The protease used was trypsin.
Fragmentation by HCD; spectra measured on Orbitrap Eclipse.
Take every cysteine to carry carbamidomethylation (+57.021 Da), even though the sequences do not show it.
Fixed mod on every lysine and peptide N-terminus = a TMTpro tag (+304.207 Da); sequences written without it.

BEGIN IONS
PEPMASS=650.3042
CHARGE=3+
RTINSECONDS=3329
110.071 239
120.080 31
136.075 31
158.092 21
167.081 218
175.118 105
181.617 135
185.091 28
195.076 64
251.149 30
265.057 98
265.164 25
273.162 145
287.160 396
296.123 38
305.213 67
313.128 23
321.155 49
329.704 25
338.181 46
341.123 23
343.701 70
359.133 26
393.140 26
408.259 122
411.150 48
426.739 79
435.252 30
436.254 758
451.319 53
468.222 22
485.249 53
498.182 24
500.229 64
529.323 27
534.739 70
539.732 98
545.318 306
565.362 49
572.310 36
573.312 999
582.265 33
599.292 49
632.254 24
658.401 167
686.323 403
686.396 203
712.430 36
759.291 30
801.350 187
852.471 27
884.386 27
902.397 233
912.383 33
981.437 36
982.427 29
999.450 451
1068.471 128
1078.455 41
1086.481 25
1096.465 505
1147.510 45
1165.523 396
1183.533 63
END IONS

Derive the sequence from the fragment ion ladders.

For precursor m/z 650.3042 and charge 3+: neutral mass 1947.891 Da.

y series (read from the C-terminus; start 19.018, water plus a proton):
y1 175.118: +156.100 = R
y2 338.181: +163.063 = Y
y3 485.249: +147.068 = F
y4 599.292: +114.043 = N
y5 686.323: +87.031 = S
y6 801.350: +115.027 = D
y7 902.397: +101.047 = T
y8 999.450: +97.053 = P
Whole peptide (MH+) minus the last y ion: 949.45 = a gap of unknown composition

b ladder (N-terminus first), start = proton (1.007):
b1 436.254: +435.247 = M with the terminal +304.21
b2 573.312: +137.058 = H
b3 686.396: +113.084 = L/I

Between the cleavages of b 686.396 and y 999.450, by the precursor mass: 264.06 = a gap of unknown composition

Reading, N- to C-terminus: MHL[264.06]PTDSNFYR (unresolved stretches are given as masses). L is written for L/I.

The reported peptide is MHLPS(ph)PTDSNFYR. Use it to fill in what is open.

PS(ph) weighs 264.051, for the gap of 264.06.
Peptide mass: 1947.887 Da (calculated).

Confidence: high
Assigned peaks: {"110.07": "H immonium", "120.08": "F immonium", "136.08": "Y immonium", "158.09": "y1-NH3", "175.12": "y1", "251.15": "int. HL", "265.06": "int. PS(ph)", "287.16": "b2++", "305.21": "cleaved tag", "321.16": "y2-NH3", "338.18": "y2", "343.70": "b3++", "408.26": "a1", "426.74": "b5-H3PO4++", "436.25": "b1", "468.22": "y3-NH3", "485.25": "y3", "500.23": "y8++", "534.74": "y9-H3PO4++", "545.32": "a2", "573.31": "b2", "582.27": "y4-NH3", "599.29": "y4", "632.25": "y10++", "658.40": "a3", "686.32": "y5", "686.40": "b3", "801.35": "y6", "852.47": "b5-H3PO4", "884.39": "y7-H2O", "902.40": "y7", "981.44": "y8-H2O", "982.43": "y8-NH3", "999.45": "y8", "1068.47": "y9-H3PO4", "1165.52": "y10-H3PO4"}